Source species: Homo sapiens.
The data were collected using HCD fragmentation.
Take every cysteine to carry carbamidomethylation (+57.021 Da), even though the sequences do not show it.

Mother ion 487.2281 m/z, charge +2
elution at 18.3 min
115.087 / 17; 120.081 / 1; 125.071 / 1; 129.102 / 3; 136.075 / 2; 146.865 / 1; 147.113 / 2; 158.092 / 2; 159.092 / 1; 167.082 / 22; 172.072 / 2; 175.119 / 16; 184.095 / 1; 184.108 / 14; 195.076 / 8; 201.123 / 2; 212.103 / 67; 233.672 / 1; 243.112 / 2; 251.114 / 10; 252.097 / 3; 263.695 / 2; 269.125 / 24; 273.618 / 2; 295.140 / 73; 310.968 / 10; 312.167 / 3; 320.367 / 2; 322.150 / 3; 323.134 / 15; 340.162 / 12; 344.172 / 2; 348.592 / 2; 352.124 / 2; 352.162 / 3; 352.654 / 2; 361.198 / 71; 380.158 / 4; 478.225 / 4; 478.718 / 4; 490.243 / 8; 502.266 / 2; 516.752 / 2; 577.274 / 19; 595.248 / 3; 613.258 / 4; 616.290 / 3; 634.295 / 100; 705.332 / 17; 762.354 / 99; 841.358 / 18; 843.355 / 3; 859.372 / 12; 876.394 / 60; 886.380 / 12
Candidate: PNGAGSEWR
Match probability: 0.99
Molecular formula: C41H60N14O14
Mass error: +0.3 ppm
Matched intensity: 76%
Observed mass: 972.442 Da
Fragment matches:
y1 175.119
y2 361.198
y3 490.243
y4 577.274
y5 634.295
y6 705.332
y7 762.354
y8 876.394
b2 212.103
b3 269.125
b4 340.162
b7 613.258
y1-NH3 158.092
y2-NH3 344.172
y5-H2O 616.290
y8-NH3 859.372
b2-NH3 195.076
b3-H2O 251.114
b3-NH3 252.097
b4-H2O 322.150
b4-NH3 323.134
b5-NH3 380.158
b7-H2O 595.248
a2 184.108
a4 312.167
precursor-H2O++ 478.225
precursor-NH3++ 478.718
internal-NG 172.072
immonium W 159.092